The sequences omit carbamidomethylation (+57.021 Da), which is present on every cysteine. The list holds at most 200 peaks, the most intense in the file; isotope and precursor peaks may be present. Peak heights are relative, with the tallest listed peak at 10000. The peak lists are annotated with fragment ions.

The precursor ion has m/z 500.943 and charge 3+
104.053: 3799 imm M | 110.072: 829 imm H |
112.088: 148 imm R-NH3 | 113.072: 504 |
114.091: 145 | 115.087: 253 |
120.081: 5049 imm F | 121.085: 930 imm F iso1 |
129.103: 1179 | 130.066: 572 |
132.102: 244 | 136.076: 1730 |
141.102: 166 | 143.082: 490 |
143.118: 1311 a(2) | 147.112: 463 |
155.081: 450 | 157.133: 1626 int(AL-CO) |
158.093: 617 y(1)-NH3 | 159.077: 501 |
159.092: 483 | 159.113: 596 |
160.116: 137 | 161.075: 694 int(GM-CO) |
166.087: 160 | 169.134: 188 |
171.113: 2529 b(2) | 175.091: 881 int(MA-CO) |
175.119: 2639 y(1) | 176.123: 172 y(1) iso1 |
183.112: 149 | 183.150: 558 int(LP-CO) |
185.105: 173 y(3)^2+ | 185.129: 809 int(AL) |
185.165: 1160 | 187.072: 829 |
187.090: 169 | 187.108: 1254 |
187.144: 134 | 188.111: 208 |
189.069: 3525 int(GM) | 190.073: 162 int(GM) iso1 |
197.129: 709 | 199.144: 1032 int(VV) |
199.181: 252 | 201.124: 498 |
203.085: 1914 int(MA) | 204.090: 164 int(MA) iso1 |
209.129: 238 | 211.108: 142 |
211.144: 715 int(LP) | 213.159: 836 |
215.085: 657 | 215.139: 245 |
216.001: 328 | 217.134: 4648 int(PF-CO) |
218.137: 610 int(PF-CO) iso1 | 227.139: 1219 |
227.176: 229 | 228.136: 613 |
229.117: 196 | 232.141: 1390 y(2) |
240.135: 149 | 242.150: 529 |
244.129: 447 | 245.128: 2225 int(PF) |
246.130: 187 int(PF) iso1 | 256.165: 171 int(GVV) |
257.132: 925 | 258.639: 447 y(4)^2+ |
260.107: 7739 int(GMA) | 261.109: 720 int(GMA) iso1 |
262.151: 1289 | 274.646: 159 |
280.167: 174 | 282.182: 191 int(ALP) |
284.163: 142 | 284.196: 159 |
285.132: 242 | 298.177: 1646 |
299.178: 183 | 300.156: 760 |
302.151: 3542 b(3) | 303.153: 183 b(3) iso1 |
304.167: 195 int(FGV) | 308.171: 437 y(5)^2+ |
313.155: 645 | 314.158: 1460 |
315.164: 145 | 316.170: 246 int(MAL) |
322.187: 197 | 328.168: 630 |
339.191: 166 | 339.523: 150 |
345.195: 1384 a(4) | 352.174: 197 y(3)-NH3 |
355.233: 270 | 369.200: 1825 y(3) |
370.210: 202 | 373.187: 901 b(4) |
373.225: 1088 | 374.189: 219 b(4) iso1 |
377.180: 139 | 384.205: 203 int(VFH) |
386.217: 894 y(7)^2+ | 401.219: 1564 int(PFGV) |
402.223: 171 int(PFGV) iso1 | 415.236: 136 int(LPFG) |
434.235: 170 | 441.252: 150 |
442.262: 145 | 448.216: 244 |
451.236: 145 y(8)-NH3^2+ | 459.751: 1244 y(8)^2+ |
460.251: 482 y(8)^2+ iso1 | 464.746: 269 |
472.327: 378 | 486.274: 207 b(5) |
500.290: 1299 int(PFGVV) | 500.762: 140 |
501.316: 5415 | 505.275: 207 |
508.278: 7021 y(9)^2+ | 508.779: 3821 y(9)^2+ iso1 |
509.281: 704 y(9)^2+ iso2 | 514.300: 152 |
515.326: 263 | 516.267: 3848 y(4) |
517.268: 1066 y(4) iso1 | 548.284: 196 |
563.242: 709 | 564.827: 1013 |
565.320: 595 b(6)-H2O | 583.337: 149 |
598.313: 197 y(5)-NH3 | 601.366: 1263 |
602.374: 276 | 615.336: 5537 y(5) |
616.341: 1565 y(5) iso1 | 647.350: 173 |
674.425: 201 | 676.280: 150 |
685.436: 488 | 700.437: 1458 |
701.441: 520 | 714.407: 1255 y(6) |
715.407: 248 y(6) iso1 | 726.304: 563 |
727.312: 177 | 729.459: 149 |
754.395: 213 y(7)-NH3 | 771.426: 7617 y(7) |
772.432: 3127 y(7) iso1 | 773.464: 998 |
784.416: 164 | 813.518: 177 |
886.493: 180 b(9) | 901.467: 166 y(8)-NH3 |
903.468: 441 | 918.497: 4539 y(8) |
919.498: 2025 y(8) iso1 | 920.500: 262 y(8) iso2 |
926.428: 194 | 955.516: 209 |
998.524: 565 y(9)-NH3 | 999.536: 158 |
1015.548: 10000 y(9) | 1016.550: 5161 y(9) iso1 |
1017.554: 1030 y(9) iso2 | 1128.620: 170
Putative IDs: {"IGMALPFGVVFHGR": "confident"}
Modifications: none; Cleavages seen: 12 of 13; Source protein: Ribosomal-protein-alanine N-acetyltransferase (FRAAL6393, Q0RC14); Location: 79-92; Precursor neutral mass: 1499.807 Da

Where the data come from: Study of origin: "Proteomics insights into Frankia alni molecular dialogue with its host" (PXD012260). The sample material stems from Frankia alni ACN14a. Conditions of this sample: strain: ACN14a. Digestion protease: trypsin. Note that the instrument was Q Exactive.